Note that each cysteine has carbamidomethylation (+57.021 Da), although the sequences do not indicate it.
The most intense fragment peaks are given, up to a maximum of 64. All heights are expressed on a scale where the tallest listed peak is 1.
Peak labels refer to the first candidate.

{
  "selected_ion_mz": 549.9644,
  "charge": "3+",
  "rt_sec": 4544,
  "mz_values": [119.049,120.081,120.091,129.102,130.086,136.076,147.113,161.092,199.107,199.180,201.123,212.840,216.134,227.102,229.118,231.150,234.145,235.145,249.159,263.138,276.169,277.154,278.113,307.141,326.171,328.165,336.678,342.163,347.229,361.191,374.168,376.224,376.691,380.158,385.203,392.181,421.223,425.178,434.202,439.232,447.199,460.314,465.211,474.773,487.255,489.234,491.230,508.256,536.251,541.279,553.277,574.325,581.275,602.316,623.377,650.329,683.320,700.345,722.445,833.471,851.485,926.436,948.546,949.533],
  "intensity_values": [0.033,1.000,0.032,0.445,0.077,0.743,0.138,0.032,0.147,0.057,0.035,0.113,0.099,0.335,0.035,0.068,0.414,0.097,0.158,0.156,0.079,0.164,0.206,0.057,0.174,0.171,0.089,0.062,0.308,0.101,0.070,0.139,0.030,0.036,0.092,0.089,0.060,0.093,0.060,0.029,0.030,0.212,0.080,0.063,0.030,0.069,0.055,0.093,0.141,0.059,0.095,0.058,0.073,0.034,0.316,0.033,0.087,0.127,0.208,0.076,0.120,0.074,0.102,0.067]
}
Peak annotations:
147.113 → y1
234.145 → y2
347.229 → y3
460.314 → y4
623.377 → y5
722.445 → y6
851.485 → y7
948.546 → y8
474.773 → y8 2+
276.169 → b2
439.232 → b3
553.277 → b4
700.345 → b5
926.436 → b7
129.102 → y1-H2O
130.086 → y1-NH3
216.134 → y2-H2O
833.471 → y7-H2O
421.223 → b3-H2O
536.251 → b4-NH3
683.320 → b5-NH3
342.163 → b5-NH3 2+
199.107 → internal PE-CO
201.123 → internal LS
227.102 → internal PE
229.118 → internal EV
235.145 → internal VY-CO
249.159 → internal YL-CO
263.138 → internal VY
277.154 → internal YL
278.113 → internal YN
326.171 → internal PEV
374.168 → internal FPE
376.224 → internal VYL
392.181 → internal EVY
425.178 → internal YNF
489.234 → internal PEVY
602.316 → internal PEVYL
120.081 → immonium F
136.076 → immonium Y
Top candidate: FKYNFPEVYLLSK, probability 99%
Modifications: none; Calculated mass: 1646.8708 Da; Mass error: +0.3 ppm; Bond coverage: 11 of 12; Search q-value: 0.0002; Precursor neutral mass: 1646.871 Da; Order taken from the database: F1-K2

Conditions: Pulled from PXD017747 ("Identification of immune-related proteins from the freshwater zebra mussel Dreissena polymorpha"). The sample was obtained from Dreissena polymorpha. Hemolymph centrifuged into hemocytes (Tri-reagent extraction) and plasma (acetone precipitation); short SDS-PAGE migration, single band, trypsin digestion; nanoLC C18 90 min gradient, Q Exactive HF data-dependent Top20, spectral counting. Protease used: trypsin. Instrument | Q Exactive HF.